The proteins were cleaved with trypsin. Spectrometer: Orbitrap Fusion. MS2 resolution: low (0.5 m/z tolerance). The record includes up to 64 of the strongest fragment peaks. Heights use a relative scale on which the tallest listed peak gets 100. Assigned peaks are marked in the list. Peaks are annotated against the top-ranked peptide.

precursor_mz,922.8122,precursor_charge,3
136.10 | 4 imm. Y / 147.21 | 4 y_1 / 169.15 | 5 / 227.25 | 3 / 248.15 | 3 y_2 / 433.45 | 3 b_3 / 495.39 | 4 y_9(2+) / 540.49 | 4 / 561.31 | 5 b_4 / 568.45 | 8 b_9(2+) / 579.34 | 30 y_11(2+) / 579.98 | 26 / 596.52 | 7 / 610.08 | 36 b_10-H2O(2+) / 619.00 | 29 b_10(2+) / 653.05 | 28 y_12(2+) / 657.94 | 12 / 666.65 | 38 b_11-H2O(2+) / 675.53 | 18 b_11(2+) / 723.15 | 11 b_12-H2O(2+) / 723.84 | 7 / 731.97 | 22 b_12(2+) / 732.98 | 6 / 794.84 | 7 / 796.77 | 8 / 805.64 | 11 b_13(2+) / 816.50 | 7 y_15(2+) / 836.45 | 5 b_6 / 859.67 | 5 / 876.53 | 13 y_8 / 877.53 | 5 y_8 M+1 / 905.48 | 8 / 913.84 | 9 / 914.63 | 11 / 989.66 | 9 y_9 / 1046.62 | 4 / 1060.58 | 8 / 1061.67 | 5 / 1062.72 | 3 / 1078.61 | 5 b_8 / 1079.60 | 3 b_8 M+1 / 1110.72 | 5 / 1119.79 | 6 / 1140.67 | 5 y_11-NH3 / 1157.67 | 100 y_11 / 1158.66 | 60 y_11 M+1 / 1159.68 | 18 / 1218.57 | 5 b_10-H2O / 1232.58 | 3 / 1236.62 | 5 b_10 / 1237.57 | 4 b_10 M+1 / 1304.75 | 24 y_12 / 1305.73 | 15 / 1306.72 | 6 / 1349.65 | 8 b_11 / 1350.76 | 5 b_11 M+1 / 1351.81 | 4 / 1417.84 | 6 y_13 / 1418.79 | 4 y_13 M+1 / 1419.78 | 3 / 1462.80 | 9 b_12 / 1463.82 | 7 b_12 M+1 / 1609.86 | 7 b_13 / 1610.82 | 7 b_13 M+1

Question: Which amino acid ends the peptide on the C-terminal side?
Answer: It is lysine (K).

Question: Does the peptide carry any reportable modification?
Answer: Yes, this peptide has oxidation on M5.

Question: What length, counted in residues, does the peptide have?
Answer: Residues: 24.

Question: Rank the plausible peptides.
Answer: RLYQM[+15.9949]QQNGTLLFPAINVNDSVTK - 0.99